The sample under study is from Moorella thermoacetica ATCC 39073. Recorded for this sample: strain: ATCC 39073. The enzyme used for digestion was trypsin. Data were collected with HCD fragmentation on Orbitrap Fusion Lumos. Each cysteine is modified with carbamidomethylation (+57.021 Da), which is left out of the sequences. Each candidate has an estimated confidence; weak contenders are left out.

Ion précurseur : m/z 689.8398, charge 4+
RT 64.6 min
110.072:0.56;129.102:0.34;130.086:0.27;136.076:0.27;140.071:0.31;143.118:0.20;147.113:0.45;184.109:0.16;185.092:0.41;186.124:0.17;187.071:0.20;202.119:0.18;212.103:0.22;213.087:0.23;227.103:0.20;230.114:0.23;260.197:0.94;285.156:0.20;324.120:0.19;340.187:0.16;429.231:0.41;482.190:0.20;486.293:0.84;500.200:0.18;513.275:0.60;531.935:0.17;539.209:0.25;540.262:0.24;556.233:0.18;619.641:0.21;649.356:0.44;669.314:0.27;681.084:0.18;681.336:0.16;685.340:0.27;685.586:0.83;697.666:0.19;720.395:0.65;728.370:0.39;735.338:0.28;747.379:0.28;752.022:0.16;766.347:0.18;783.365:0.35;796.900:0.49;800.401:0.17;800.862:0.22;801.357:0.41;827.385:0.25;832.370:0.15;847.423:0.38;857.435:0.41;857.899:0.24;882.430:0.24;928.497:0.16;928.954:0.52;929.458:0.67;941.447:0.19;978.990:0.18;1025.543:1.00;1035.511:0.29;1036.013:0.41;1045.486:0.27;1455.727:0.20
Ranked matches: {"QTEGTGINVYTHGEMLPAHAYPELK": "firm, 99%"}
Mods: none
Theoretical neutral mass: 2755.3276 Da
Error: +0.9 ppm
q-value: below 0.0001
Stretches of unproven order: Q1-T2, E3-T5, G6-I7, N8-V9, G13-L16, P22-E23
Ions assigned: 147.113 (y1), 260.197 (y2), 486.293 (y4), 649.356 (y5), 720.395 (y6), 429.231 (y7(2+)), 928.497 (y8), 1025.543 (y9), 513.275 (y9(2+)), 1455.727 (y13), 728.370 (y13(2+)), 796.900 (y14(2+)), 847.423 (y15(2+)), 928.954 (y16(2+)), 619.641 (y16(3+)), 1035.511 (y18(2+)), 747.379 (y20(3+)), 230.114 (b2), 129.102 (y1-H2O), 130.086 (y1-NH3), 212.103 (b2-H2O), 213.087 (b2-NH3), 500.200 (b5-NH3), 556.233 (b6-H2O), 783.365 (b8-H2O), 882.430 (b9-H2O), 735.338 (b14-H2O(2+)), 800.862 (b15-H2O(2+)), 801.357 (b15-NH3(2+)), 857.899 (b16-NH3(2+)), 941.447 (b18-H2O(2+)), 202.119 (a2), 685.340 (p-H2O(4+)), 685.586 (p-NH3(4+)), 187.071 (EG internal), 227.103 (PE internal), 285.156 (GIN internal), 340.187 (PEL internal), 110.072 (imm. H), 136.076 (imm. Y), 929.458 (y16(2+) iso1), 1036.013 (y18(2+) iso1)